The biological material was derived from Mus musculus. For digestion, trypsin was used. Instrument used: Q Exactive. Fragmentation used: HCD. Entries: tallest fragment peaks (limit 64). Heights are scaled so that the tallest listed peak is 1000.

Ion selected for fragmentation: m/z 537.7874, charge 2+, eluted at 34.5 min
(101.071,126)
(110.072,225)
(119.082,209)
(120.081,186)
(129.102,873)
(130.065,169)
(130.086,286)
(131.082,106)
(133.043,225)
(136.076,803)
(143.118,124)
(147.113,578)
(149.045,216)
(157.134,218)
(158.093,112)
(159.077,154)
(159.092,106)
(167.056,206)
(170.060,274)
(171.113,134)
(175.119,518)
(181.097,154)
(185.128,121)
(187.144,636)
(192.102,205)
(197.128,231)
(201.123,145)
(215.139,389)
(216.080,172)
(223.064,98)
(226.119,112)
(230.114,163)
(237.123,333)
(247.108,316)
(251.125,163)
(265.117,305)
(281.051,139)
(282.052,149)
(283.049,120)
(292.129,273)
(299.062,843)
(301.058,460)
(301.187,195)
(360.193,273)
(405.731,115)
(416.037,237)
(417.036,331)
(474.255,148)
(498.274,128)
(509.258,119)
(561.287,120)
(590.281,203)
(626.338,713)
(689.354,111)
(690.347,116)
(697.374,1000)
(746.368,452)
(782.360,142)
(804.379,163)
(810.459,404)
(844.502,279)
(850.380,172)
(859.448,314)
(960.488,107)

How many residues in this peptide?
Residue count: 10.

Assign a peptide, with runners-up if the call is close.
YTIAGASVHR, probability 99%

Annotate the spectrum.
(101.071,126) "?"
(110.072,225) "imm. H"
(119.082,209) "?"
(120.081,186) "?"
(129.102,873) "?"
(130.065,169) "?"
(130.086,286) "?"
(131.082,106) "?"
(133.043,225) "?"
(136.076,803) "imm. Y"
(143.118,124) "?"
(147.113,578) "?"
(149.045,216) "?"
(157.134,218) "?"
(158.093,112) "y1-NH3"
(159.077,154) "?"
(159.092,106) "?"
(167.056,206) "?"
(170.060,274) "?"
(171.113,134) "?"
(175.119,518) "y1"
(181.097,154) "?"
(185.128,121) "?"
(187.144,636) "?"
(192.102,205) "?"
(197.128,231) "?"
(201.123,145) "?"
(215.139,389) "?"
(216.080,172) "?"
(223.064,98) "?"
(226.119,112) "?"
(230.114,163) "?"
(237.123,333) "a2"
(247.108,316) "b2-H2O"
(251.125,163) "?"
(265.117,305) "b2"
(281.051,139) "?"
(282.052,149) "?"
(283.049,120) "?"
(292.129,273) "?"
(299.062,843) "?"
(301.058,460) "?"
(301.187,195) "?"
(360.193,273) "b3-H2O"
(405.731,115) "y8^2"
(416.037,237) "?"
(417.036,331) "?"
(474.255,148) "?"
(498.274,128) "y4"
(509.258,119) "?"
(561.287,120) "?"
(590.281,203) "?"
(626.338,713) "y6"
(689.354,111) "?"
(690.347,116) "?"
(697.374,1000) "y7"
(746.368,452) "?"
(782.360,142) "?"
(804.379,163) "?"
(810.459,404) "y8"
(844.502,279) "?"
(850.380,172) "?"
(859.448,314) "?"
(960.488,107) "?"

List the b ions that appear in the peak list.
b2.

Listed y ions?
y1, y4, y6, y7 and y8.